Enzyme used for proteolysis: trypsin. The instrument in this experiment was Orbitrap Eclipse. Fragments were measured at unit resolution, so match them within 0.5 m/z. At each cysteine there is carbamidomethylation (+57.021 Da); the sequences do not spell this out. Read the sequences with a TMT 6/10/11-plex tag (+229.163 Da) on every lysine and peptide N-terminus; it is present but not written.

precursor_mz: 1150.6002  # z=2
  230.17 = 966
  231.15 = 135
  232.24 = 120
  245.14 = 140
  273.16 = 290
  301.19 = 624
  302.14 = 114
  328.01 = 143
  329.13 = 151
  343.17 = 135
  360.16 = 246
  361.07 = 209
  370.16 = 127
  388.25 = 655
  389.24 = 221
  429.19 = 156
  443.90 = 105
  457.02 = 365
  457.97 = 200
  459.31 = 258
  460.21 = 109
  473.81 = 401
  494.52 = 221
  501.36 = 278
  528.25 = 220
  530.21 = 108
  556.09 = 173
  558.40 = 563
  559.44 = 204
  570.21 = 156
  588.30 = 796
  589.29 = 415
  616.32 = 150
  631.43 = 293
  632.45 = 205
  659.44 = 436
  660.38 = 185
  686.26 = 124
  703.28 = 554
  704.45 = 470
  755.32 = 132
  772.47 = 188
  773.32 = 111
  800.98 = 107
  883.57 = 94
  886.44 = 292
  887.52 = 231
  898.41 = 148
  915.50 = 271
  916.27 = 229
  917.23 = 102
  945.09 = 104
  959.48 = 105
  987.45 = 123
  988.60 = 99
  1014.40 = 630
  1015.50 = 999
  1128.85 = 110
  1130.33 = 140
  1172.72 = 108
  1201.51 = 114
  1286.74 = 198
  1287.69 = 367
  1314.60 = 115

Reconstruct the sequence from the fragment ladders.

The precursor's neutral mass is 2299.186 Da, given m/z 1150.6002 and charge 2+.

y ions read from the C-terminal end; the starting point is water plus a proton (19.018):
y 360.16: +341.14 = unidentified residues
y 459.31: +99.15 = V
y 588.30: +128.99 = E
y 703.28: +114.98 = D
y 915.50: +212.22 = a gap, perhaps D + P, or L/I + V
y 1014.40: +98.90 = V
Interval from the last y ion to the full peptide (MH+): 1285.79 = unidentified residues

With a proton (1.007) as the starting point, the b ladder from the N-terminus reads:
b1 301.19: +300.18 = A with the terminal +229.16
b2 388.25: +87.06 = S
b3 501.36: +113.11 = L/I
b4 558.40: +57.04 = G
b5 659.44: +101.04 = T
b6 772.47: +113.03 = L/I
b7 886.44: +113.97 = N
b8 987.45: +101.01 = T
b 1286.74: +299.29 = a gap, perhaps L/I + W

Result: ASLGTLNT<299.29>V<212.22>DEV<341.14>, incomplete where a mass is shown. Leu and Ile weigh the same, so both are written L.

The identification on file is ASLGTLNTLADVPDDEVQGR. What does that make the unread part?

299.29 = LAD (calculated 299.148)
212.22 = PD (calculated 212.080)
341.14 = QGR (calculated 341.181)
The peptide's calculated mass is 2299.186 Da.

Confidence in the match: 0.99
Assigned peaks: 360.16 [y3], 459.31 [y4], 588.30 [y5], 703.28 [y6], 915.50 [y8], 1014.40 [y9], 301.19 [b1], 388.25 [b2], 501.36 [b3], 558.40 [b4], 659.44 [b5], 772.47 [b6], 886.44 [b7], 987.45 [b8], 1286.74 [b11], 343.17 [y3-NH3], 686.26 [y6-NH3], 898.41 [y8-NH3], 370.16 [b2-H2O], 273.16 [a1], 631.43 [a5], 959.48 [a8], 389.24 [b2 isotope], 460.21 [y4 isotope], 559.44 [b4 isotope], 660.38 [b5 isotope], 773.32 [b6 isotope], 988.60 [b8 isotope]